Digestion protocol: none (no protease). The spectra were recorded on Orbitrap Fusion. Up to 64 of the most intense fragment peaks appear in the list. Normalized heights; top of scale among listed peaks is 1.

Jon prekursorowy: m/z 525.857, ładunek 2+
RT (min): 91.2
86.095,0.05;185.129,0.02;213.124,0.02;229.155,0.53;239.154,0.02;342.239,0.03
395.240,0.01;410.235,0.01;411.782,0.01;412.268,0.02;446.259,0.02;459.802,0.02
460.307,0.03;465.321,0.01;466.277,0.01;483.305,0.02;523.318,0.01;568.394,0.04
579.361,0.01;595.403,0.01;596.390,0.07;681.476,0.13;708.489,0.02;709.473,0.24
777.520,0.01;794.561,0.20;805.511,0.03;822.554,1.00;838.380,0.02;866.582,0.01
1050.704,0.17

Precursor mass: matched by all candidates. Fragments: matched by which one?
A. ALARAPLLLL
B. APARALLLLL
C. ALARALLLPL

Option: C; peptide: ALARALLLPL. Matching the b and y ions to the spectrum gives 5 for A, 1 for B and 11 for C.

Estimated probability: 0.99
What each peak is:
229.155 y_2
342.239 y_3
866.582 y_8
185.129 b_2
412.268 b_4
483.305 b_5
596.390 b_6
709.473 b_7
822.554 b_8
411.782 b_8 2+
460.307 b_9 2+
395.240 b_4-NH3
466.277 b_5-NH3
579.361 b_6-NH3
568.394 a_6
681.476 a_7
794.561 a_8
1050.704 precursor
86.095 Imm-L/I